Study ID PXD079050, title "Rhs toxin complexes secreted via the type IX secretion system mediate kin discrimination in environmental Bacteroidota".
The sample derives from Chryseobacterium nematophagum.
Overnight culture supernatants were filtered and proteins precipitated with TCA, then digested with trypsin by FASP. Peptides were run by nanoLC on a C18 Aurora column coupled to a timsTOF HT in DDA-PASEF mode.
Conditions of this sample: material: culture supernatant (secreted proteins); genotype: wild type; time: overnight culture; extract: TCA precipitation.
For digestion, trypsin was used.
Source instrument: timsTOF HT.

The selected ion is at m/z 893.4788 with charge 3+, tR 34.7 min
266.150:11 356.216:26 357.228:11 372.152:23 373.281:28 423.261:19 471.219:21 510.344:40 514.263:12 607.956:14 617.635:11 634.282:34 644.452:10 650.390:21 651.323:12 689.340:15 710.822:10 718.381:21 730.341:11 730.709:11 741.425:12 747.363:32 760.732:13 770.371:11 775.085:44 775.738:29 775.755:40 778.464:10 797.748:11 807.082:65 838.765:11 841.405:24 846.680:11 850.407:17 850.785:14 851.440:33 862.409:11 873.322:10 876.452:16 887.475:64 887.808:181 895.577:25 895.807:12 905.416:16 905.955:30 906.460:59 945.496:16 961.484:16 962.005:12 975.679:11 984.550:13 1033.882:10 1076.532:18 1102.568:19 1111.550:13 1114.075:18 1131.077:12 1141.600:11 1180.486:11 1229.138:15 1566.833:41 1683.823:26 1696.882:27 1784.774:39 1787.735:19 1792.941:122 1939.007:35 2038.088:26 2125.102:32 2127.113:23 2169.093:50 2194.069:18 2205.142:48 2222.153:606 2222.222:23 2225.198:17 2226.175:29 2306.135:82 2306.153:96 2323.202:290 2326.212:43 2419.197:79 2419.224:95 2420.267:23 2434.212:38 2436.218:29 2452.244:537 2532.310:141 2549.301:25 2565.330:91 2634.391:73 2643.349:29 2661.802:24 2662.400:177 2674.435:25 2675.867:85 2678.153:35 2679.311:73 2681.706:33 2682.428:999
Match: LIETPSVKDEMNGTFRVNHHLLK
Confidence in the match: 0.99
Molecular formula: C118H192N34O35S; Backbone bonds with an ion: 12 of 22; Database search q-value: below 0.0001
Annotated peaks:
2222.153 y19
2452.244 y21
2323.202 y20
887.808 parent-NH3(3+)
2532.310 b22
2419.224 b21
2565.330 y22
2306.135 b20
887.475 parent-H2O(3+)
906.460 y15(2+) isotope
2169.093 b19
2205.142 y19-NH3
1566.833 y13
510.344 y4
2434.212 y21-H2O
1939.007 y16
2125.102 y18
905.955 y15(2+)
373.281 y3
356.216 b3
1102.568 y19-H2O(2+)
1076.532 b19-NH3(2+)
961.484 y16-NH3(2+)